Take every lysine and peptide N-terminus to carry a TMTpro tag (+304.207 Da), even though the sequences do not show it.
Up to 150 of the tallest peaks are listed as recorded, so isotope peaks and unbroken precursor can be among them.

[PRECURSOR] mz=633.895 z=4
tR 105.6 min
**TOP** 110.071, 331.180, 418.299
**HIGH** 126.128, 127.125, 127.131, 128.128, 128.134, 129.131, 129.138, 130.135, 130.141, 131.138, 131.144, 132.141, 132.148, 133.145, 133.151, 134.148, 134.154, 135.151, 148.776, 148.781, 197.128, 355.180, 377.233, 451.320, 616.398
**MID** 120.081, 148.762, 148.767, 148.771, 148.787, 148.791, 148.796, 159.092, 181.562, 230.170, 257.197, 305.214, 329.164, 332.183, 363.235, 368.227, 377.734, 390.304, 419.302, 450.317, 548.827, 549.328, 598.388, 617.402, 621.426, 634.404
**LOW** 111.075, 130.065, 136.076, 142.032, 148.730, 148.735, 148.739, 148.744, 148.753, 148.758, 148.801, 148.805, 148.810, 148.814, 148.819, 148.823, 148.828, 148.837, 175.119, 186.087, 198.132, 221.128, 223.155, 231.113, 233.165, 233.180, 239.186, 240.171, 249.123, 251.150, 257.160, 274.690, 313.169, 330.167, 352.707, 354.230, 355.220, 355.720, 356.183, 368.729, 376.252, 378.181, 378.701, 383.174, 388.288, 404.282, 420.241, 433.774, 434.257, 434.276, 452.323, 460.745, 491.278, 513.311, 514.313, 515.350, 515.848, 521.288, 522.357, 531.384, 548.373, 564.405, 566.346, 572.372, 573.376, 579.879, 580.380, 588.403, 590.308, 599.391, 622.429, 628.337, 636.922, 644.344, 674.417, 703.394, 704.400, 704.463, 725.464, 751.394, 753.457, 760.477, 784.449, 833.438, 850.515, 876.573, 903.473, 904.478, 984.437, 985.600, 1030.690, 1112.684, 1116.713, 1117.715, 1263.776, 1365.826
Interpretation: IPTHLFTFIQFKK
Match probability: 0.99
Mods: only the fixed ones | Chemical formula: C105[13C]21H197N21[15N]6O26 | Explained intensity: 60% | Cleavages seen: 9 of 12 | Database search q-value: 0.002 | Source protein: RNA-binding protein RO60 (RO60, P10155) | Location: 121-133 | Measured neutral mass: 2531.551 Da
Peak identities: 110.071 [Imm-H]; 111.075 [Imm-H 13C]; 120.081 [Imm-F]; 126.128 [tag reporter]; 127.125 [tag reporter]; 127.131 [tag reporter]; 128.128 [tag reporter]; 128.134 [tag reporter]; 129.131 [tag reporter]; 129.138 [tag reporter]; 130.135 [tag reporter]; 130.141 [tag reporter]; 131.138 [tag reporter]; 131.144 [tag reporter]; 132.141 [tag reporter]; 132.148 [tag reporter]; 133.145 [tag reporter]; 133.151 [tag reporter]; 134.148 [tag reporter]; 134.154 [tag reporter]; 135.151 [tag reporter]; 305.214 [tag ion]; 368.227 [b4-H2O^2]; 368.729 [b4-H2O^2 13C]; 377.233 [b4^2]; 377.734 [b4^2 13C]; 390.304 [a1]; 418.299 [b1]; 419.302 [b1 13C]; 433.774 [b5^2]; 434.276 [b5^2 13C]; 451.320 [y1]; 452.323 [y1 13C]; 515.350 [b2]; 515.848 [y3^2]; 548.827 [b7-H2O^2]; 549.328 [b7-H2O^2 13C]; 579.879 [y4^2]; 580.380 [y4^2 13C]; 588.403 [a3]; 598.388 [b3-H2O]; 599.391 [b3-H2O 13C]; 616.398 [b3]; 617.402 [b3 13C]; 725.464 [a4]; 753.457 [b4]; 760.477 [y7^2]; 1030.690 [y3]

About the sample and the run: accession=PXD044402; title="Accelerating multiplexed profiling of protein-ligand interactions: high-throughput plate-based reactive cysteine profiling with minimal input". The sample under study is from Homo sapiens. The sample: strain: HEK293T; material: cell lysate; extract: DBIA-labelled cysteine peptides, streptavidin enrichment. The digesting enzyme was trypsin. Instrument: Orbitrap Eclipse, HCD.